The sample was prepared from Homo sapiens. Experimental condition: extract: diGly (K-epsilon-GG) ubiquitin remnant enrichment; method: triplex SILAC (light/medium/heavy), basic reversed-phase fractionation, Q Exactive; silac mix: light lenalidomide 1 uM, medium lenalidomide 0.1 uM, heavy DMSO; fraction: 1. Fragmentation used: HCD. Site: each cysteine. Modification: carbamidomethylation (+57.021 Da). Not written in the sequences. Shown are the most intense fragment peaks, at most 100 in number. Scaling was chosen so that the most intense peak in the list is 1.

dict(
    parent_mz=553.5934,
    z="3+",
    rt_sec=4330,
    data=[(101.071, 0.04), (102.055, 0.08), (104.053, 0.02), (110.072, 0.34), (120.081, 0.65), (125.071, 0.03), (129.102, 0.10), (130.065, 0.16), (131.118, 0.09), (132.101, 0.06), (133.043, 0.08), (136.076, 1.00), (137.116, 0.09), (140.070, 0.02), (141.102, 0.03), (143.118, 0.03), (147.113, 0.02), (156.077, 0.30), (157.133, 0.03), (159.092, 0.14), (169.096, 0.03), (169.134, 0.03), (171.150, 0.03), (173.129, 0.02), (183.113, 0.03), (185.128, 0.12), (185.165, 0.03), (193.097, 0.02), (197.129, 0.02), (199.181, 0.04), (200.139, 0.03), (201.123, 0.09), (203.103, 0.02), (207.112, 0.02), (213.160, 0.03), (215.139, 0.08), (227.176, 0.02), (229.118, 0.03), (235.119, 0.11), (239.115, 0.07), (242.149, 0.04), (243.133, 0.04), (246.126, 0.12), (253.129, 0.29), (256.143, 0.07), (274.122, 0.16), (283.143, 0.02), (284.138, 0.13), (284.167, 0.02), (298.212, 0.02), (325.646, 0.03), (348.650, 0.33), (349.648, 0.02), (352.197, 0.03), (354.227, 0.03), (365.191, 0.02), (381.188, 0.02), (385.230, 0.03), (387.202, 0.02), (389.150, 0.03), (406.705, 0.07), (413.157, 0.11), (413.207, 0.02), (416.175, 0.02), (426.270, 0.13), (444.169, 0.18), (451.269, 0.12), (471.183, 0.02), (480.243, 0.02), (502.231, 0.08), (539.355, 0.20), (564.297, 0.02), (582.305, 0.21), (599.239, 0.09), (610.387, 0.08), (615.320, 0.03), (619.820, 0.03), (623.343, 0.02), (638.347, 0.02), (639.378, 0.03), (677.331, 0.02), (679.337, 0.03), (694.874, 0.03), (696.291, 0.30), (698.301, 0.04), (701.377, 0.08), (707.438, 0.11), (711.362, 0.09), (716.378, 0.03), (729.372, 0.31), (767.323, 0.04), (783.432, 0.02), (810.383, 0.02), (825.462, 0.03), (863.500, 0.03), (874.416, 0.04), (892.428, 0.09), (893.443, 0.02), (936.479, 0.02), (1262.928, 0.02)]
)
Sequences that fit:
- HTLVMFYAPWCPH: 99%
Modifications: only the fixed ones
Matched intensity: 64%
From protein: Protein disulfide-isomerase A5 (PDIA5, Q14554)
Protein positions: 416-428
Protein's organism: Homo sapiens
Neutral mass: 1657.758 Da
Fragment annotation: immonium M 104.053; immonium H 110.072; immonium F 120.081; immonium C(cam) 133.043; immonium Y 136.076; internal AP-CO 141.102; y1+ 156.077; immonium W 159.092; internal AP 169.096; internal LV-CO 185.165; internal TL-H2O 197.129; internal LV 213.160; internal TL 215.139; y2-H2O+ 235.119; b2+ 239.115; y2+ 253.129; internal PW-CO 256.143; internal PW 284.138; y5++ 348.650; b3+ 352.197; b6++ 365.191; y3+ 413.157; internal PWC 444.169; b4+ 451.269; b5-H2O+ 564.297; b5+ 582.305; y4+ 599.239; y5+ 696.291; a6+ 701.377; b6-H2O+ 711.362; b6+ 729.372; y6+ 767.323; b7+ 892.428